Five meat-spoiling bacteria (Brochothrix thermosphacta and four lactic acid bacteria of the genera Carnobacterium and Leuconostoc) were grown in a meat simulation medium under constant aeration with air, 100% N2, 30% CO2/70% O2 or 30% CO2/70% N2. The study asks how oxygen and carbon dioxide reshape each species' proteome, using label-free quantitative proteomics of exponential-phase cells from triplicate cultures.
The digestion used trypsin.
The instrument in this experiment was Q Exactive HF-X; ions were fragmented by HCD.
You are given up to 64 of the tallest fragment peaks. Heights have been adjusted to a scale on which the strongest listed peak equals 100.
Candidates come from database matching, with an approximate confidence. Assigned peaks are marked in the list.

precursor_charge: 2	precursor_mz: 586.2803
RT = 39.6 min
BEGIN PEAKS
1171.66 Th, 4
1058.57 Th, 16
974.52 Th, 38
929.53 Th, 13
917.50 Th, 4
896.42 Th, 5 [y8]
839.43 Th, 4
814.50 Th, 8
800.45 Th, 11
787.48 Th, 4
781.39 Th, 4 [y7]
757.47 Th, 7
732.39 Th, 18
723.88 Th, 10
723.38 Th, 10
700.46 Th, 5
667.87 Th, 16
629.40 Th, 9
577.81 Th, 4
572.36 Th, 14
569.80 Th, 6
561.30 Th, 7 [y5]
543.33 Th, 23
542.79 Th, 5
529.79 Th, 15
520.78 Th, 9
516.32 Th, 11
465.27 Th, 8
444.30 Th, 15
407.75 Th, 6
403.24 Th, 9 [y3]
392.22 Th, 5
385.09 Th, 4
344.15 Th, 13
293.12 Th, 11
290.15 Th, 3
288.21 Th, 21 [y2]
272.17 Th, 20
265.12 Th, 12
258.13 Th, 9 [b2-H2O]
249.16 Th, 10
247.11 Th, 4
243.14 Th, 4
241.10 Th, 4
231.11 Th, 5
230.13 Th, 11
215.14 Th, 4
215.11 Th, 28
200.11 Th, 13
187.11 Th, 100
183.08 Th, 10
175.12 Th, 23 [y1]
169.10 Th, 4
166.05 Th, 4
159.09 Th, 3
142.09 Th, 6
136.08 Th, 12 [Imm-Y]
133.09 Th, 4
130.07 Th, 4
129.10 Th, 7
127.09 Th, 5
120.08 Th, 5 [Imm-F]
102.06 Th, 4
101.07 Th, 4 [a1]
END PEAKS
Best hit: QFDGYTGDIR
Match confidence: probable, 90%
Modified residues: none; Formula: C51H74N14O18; Calculated monoisotopic mass: 1170.5306 Da; Share of listed intensity explained: 14%; Backbone bonds with an ion: 6 of 9; Measured neutral mass: 1170.546 Da; Stretches of unproven order: Q1-F2, G4-Y5, T6-G7